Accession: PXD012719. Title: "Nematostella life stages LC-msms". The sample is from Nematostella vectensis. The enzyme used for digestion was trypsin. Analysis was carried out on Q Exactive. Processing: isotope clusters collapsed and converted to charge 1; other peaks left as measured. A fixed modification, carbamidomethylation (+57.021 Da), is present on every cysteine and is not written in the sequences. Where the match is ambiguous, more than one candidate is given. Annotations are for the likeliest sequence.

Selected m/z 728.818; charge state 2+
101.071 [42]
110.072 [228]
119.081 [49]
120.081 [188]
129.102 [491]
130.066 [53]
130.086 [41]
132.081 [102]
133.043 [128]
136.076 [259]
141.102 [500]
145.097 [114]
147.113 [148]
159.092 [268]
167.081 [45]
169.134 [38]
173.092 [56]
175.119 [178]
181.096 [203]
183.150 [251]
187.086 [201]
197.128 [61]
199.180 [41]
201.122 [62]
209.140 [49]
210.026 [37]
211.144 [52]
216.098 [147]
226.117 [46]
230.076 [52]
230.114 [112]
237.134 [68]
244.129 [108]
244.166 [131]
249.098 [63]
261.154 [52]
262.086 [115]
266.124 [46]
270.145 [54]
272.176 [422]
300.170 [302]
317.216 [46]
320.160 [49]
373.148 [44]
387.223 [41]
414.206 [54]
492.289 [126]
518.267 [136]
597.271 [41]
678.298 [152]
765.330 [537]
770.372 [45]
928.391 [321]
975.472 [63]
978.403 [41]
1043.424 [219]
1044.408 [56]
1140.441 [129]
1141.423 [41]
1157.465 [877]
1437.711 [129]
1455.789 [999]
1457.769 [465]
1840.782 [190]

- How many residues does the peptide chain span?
  Residues: 11.

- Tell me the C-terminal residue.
  That is arginine (R).

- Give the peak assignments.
  175.12,y1
518.27,y4
678.30,y5
765.33,y6
928.39,y7
1043.42,y8
1157.47,y9
300.17,b2
1140.44,y9-NH3
272.18,a2
101.07,immonium Q
133.04,immonium C(cam)
136.08,immonium Y
159.09,immonium W

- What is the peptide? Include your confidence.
  LWNDYSCSQQR
Confidence: 0.99

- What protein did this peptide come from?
  Macrophage mannose receptor 1-like (NEMVEDRAFT_v1g238062, A7RGE1), residues 1883 to 1893.

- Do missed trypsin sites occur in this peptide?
  None present.

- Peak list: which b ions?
  b2.